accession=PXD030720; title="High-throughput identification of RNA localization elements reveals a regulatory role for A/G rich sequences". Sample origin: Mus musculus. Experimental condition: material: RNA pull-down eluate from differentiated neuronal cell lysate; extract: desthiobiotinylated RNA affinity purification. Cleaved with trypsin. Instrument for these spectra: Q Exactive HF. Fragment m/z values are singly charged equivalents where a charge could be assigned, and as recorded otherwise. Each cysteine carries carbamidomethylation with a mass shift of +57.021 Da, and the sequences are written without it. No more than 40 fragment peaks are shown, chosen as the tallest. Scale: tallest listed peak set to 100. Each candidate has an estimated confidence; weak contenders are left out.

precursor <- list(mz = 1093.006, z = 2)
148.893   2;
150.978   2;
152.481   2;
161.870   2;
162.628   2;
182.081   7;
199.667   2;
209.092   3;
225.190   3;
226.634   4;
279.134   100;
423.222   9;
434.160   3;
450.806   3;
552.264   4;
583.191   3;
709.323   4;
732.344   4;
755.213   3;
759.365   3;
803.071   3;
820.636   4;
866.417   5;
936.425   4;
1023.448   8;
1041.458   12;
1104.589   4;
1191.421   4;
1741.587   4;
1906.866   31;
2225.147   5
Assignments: y1 +Y (182.081); y2 +P (279.134); b7 (709.323); b11 (1041.458); b15^2+ (732.344); b20 (1906.866); b10-H2O (936.425); b11-H2O (1023.448); int(PPID) (423.222)
Top hit: ETAAAHQASSSPPIDAATAEPY (0.60)
Measured neutral mass: 2183.997 Da